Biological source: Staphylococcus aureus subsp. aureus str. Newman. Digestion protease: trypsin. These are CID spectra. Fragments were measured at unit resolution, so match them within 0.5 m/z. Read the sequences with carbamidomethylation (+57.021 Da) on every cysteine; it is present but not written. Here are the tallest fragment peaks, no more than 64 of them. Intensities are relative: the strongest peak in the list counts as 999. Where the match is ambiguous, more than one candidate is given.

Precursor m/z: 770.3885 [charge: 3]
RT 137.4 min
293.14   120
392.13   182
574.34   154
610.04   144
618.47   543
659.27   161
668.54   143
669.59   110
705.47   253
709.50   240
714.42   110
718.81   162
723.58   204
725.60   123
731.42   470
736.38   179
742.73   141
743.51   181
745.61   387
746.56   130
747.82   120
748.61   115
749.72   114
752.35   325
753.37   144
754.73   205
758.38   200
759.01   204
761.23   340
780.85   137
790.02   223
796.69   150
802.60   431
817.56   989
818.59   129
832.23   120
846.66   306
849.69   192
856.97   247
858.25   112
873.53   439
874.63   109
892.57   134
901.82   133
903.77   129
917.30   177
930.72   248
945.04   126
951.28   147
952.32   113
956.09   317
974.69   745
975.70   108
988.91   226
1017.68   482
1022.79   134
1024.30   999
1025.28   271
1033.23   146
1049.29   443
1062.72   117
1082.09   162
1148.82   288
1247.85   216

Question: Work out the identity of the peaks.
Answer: 610.04 = b11-18(2+), 618.47 = y6, 668.54 = b12(2+), 709.50 = y14(2+), 731.42 = y7, 745.61 = b14-18(2+), 754.73 = b14(2+), 790.02 = b15(2+), 802.60 = y8, 846.66 = b16(2+), 873.53 = y9, 874.63 = y9 13C, 892.57 = b8, 903.77 = b17(2+), 974.69 = y10, 975.70 = y10 13C, 988.91 = y19(2+)

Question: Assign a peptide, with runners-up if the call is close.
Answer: M[Oxidation]EGLFNAIKDTVTAAINNDGAK (99%)